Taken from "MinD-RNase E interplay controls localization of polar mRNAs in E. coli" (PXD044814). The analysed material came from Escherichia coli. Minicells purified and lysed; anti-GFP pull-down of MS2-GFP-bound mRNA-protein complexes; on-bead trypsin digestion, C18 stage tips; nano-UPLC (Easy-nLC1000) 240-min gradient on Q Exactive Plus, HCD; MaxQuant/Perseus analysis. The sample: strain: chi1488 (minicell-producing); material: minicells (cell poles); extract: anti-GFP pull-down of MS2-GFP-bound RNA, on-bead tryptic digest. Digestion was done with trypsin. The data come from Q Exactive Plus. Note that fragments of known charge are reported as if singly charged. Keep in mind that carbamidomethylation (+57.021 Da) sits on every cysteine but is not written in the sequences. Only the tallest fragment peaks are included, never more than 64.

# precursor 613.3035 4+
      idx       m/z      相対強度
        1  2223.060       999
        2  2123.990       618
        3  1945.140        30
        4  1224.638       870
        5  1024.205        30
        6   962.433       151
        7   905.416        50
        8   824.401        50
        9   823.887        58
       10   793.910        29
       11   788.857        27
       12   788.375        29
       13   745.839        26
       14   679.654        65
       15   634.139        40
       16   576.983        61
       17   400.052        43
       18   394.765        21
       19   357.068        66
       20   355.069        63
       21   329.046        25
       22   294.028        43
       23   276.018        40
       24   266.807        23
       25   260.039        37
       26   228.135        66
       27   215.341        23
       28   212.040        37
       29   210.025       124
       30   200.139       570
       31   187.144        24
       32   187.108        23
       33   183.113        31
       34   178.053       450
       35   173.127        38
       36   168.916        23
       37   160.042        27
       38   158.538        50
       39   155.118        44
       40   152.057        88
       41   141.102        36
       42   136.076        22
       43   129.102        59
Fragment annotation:
  788.38 y13++
  823.89 y14++
  905.42 y15++
  962.43 y16++
  679.65 y17+++
  2123.99 y18
  2223.06 y19
  228.14 b2
  200.14 a2
  187.11 internal VS
  136.08 Imm-Y
Best match: NIVSLNYAVREKENNEDDATR
Probability correct: 0.90
Modifications: none | Elemental formula: C101H164N32O39 | Monoisotopic mass: 2449.1833 Da | Error: +0.6 ppm | Share of listed intensity explained: 51% | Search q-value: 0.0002 | Species: Escherichia coli | Observed mass: 2449.185 Da